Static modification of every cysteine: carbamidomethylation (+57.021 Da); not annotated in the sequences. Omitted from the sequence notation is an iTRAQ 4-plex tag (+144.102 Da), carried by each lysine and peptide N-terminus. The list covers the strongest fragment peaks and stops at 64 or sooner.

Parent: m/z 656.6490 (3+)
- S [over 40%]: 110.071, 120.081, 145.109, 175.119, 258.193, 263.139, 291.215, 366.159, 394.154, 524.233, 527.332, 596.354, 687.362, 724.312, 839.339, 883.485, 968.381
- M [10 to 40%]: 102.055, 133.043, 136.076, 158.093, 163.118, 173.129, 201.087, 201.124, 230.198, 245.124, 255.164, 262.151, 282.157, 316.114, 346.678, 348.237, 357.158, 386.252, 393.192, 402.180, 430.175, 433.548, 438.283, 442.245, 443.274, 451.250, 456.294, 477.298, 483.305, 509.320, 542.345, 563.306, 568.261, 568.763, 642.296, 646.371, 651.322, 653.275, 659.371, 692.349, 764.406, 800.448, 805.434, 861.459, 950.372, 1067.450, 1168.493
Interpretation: IPTACITVEDAEMMSR, 99%
Elemental formula: C78[13C]3H138N21[15N]O28S3
Precursor error: -1.6 ppm
Explained intensity: 53%
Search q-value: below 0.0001
Taxon: Mus musculus
Residues whose order the peaks leave open: P2-T3
Labelled peaks:
- 102.055: immonium E
- 133.043: immonium C(cam)
- 145.109: intact tag
- 158.093: y1-NH3
- 173.129: int(TV-CO)
- 175.119: y1
- 201.087: int(AE)
- 201.124: int(TV)
- 230.198: a1
- 245.124: y2-NH3
- 258.193: b1
- 262.151: y2
- 316.114: int(EDA)
- 393.192: y3
- 430.175: int(PTAC)
- 438.283: b3-H2O
- 456.294: b3
- 509.320: b4-H2O
- 524.233: y4
- 527.332: b4
- 653.275: y5
- 659.371: a5
- 687.362: b5
- 724.312: y6
- 800.448: b6
- 839.339: y7
- 883.485: b7-H2O
- 950.372: y8-H2O
- 968.381: y8
- 1067.450: y9
- 1168.493: y10

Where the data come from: Sample species: Mus musculus. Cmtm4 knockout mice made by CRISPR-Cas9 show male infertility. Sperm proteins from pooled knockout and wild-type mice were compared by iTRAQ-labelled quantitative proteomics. Digestion protease: trypsin. Instrument: Q Exactive.